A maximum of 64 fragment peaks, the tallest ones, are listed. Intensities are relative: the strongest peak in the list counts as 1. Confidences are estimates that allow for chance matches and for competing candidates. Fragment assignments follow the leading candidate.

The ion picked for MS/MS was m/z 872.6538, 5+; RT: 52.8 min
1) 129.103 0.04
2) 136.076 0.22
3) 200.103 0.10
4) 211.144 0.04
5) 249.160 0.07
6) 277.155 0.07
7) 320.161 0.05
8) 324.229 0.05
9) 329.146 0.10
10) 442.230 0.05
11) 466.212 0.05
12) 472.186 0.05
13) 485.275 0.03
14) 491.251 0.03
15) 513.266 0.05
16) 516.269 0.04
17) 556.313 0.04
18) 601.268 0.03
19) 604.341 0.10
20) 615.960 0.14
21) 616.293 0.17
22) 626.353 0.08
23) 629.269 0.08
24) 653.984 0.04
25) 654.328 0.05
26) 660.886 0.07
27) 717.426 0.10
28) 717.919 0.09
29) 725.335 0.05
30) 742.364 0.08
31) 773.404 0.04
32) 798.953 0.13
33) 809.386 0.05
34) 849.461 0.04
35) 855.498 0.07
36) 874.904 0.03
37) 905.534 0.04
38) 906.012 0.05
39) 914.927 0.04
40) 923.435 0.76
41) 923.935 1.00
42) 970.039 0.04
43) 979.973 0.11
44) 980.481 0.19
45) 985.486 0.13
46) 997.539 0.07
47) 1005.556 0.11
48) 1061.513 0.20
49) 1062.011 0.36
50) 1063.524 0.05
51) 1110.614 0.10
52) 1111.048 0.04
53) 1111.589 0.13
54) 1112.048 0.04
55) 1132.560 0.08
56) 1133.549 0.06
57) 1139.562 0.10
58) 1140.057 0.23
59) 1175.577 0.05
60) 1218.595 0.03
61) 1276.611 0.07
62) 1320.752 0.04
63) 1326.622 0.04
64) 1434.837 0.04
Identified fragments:
136.076,Imm-Y
200.103,b2
211.144,int LP
249.160,int IY-CO
277.155,int IY
320.161,int GVY
324.229,int LPI
329.146,b3
442.230,b4
472.186,int PMQD
485.275,a5
491.251,int YLVD
513.266,b5
516.269,y4
604.341,b11++
615.960,y15+++
616.293,y15+++ M+1
626.353,b6
660.886,b12++
717.426,b13++
773.404,y6
798.953,b14++
809.386,y13++
855.498,b15++
874.904,y14++
914.927,y15-NH3++
923.435,y15++
923.935,y15++ M+1
979.973,y16++
980.481,y16++ M+1
985.486,y8
997.539,b9
1061.513,y17++
1062.011,y17++ M+1
1110.614,b10
1111.048,y18++
1132.560,y9
1139.562,y19++
1140.057,y19++ M+1
1218.595,y21++
1320.752,b12
ID: AQEIAIENKLPIIYLVDSAGVYLPMQDEIFPDKEHFGR 0.99
Modifications: none
Calculated mass: 4358.2297 Da
Mass error: +0.7 ppm
Bonds covered: 24 of 37
From protein: Methylcrotonoyl-CoA carboxylase (Celly_2700, F0RAF4)
Residues: 120-157
Taxon: Cellulophaga lytica
Measured neutral mass: 4358.233 Da
Residues the ladder does not order: A1-Q2, E7-K9, V16-D17, S18-A19, Q26-I29, P31-D32, K33-E34, H35-R38

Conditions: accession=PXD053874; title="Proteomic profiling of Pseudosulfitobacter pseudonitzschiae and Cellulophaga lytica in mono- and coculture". Species in the dataset: Cellulophaga lytica and Pseudosulfitobacter pseudonitzschiae. Conditions of this sample: material: cells from agar colonies; medium: RMAR agar (1.2% agar). enzyme=trypsin. Recorded with HCD fragmentation (instrument: Orbitrap Exploris 480).